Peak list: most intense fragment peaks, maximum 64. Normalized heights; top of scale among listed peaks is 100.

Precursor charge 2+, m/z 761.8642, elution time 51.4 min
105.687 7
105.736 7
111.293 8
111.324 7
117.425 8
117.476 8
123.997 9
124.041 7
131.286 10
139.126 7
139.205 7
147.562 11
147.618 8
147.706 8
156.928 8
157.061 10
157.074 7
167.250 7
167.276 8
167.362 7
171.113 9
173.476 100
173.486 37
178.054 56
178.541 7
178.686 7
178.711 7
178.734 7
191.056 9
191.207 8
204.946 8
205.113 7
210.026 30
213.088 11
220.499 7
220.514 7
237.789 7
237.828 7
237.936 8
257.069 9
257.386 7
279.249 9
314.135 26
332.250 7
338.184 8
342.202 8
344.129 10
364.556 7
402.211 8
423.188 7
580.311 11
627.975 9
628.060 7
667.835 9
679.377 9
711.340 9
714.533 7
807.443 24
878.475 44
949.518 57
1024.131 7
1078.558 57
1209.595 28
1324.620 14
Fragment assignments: 1078.558 [y9] | 949.518 [y8] | 878.475 [y7] | 1209.595 [y10] | 314.135 [b3] | 807.443 [y6] | 1324.620 [y11] | 580.311 [y4] | 344.129 [internal-PDM] | 711.340 [y12(2+)] | 171.113 [a2] | 679.377 [y5] | 342.202 [internal-VEI] | 338.184 [y2]
Putative peptide: TPDMEAAQVEIYR
How sure: 0.99
PTMs: none; Molecular formula: C65H103N17O23S; Calculated mass: 1521.7133 Da; Intensity explained: 35%; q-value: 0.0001; Measured neutral mass: 1521.714 Da

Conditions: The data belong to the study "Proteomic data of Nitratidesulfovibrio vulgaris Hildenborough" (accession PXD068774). The biological material was derived from Nitratidesulfovibrio vulgaris str. Hildenborough. The sample: strain: Hildenborough DSM 644; material: whole cell pellet; treatment: no sulfamethoxazole; dose: 0 µM; medium: hydrogen, acetate, sulfate; time: day 31, late stationary phase; extract: tryptic digest of crude extract. Digest: trypsin. Note that the data were acquired on Orbitrap Fusion with HCD fragmentation.